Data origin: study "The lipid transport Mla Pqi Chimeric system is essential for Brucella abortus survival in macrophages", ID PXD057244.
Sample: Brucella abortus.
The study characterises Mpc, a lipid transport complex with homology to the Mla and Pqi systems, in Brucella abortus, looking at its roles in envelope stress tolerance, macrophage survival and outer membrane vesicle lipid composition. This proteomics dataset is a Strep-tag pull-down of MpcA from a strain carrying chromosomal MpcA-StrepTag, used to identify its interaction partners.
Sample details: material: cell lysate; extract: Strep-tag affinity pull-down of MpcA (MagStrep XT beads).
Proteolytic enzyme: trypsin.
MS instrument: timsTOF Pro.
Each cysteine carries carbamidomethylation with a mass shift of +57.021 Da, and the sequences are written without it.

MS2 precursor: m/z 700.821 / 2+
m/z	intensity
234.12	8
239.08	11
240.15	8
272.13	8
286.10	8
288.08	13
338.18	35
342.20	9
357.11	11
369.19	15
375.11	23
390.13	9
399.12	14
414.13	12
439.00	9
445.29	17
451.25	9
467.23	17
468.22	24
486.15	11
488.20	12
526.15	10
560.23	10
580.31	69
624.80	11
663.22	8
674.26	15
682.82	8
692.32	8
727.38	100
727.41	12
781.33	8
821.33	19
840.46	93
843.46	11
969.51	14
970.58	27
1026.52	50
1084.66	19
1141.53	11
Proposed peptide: GSDDGELFLEYR (99%)
Mods: none; Molecular formula: C61H89N15O23; Explained intensity: 60%; Cleavages seen: 8 of 11; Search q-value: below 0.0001; Order not shown by the fragments: G1-D3, Y11-R12
Assigned peaks:
234.12	8	?
239.08	11	?
240.15	8	?
272.13	8	?
286.10	8	?
288.08	13	?
338.18	35	y(2)
342.20	9	?
357.11	11	b(4)-18
369.19	15	?
375.11	23	b(4)
390.13	9	?
399.12	14	?
414.13	12	b(5)-18
439.00	9	?
445.29	17	?
451.25	9	?
467.23	17	y(3)
468.22	24	?
486.15	11	?
488.20	12	?
526.15	10	?
560.23	10	?
580.31	69	y(4)
624.80	11	?
663.22	8	?
674.26	15	b(7)
682.82	8	?
692.32	8	?
727.38	100	y(5)
727.41	12	?
781.33	8	?
821.33	19	b(8)
840.46	93	y(6)
843.46	11	?
969.51	14	y(7)
970.58	27	?
1026.52	50	y(8)
1084.66	19	?
1141.53	11	y(9)